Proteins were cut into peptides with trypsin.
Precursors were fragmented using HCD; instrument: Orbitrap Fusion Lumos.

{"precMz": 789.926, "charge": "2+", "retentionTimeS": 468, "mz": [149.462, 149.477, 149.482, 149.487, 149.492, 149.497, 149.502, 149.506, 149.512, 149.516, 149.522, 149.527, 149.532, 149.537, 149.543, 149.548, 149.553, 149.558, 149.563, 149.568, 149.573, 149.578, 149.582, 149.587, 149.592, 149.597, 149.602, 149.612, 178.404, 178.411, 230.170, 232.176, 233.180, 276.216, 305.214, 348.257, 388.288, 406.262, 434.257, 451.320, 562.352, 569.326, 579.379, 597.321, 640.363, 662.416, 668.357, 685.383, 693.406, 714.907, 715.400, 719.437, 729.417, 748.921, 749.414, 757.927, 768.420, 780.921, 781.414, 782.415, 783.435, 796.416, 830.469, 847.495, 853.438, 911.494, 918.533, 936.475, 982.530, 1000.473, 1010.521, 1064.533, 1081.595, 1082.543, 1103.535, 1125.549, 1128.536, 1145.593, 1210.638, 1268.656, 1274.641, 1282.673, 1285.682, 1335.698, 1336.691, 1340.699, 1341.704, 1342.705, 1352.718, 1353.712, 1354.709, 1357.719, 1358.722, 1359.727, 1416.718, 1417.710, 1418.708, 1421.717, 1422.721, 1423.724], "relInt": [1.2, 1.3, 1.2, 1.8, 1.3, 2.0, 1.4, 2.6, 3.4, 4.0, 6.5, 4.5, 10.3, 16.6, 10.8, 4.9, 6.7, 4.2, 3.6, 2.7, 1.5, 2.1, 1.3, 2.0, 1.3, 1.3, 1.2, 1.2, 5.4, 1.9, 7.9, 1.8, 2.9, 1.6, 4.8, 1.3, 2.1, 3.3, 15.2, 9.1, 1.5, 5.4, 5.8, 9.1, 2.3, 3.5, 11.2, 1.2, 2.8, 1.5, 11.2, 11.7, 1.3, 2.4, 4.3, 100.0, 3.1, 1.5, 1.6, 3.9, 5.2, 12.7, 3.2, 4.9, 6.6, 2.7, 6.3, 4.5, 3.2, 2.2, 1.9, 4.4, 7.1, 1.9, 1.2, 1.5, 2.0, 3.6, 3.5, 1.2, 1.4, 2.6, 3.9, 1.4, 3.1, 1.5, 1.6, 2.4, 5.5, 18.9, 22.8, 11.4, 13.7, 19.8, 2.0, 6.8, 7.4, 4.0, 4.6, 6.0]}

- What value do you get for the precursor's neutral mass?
  In daltons, 1577.837, from (m/z − 1.00728) × 2.

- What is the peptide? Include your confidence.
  {"[TMTpro]-EYAQGM[Oxidation]QK[TMTpro]": "99%"}

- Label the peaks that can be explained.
  m/z 305.214: cleaved tag
m/z 406.262: a1
m/z 434.257: b1
m/z 451.320: y1
m/z 562.352: y2-NH3
m/z 569.326: a2
m/z 579.379: y2
m/z 597.321: b2
m/z 640.363: a3
m/z 662.416: y3-CH4SO
m/z 668.357: b3
m/z 719.437: y4-CH4SO
m/z 757.927: p-CH4SO++
m/z 768.420: a4
m/z 780.921: p-H2O++
m/z 781.414: p-NH3++
m/z 783.435: y4
m/z 796.416: b4
m/z 847.495: y5-CH4SO
m/z 853.438: b5
m/z 911.494: y5
m/z 918.533: y6-CH4SO
m/z 936.475: b6-CH4SO
m/z 982.530: y6
m/z 1000.473: b6
m/z 1064.533: b7-CH4SO
m/z 1081.595: y7-CH4SO
m/z 1128.536: b7
m/z 1145.593: y7

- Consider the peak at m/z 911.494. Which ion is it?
  That's y5 at m/z 911.494, in other words the last 5 residues (QGMQK), charge 1+.

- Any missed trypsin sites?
  None were missed.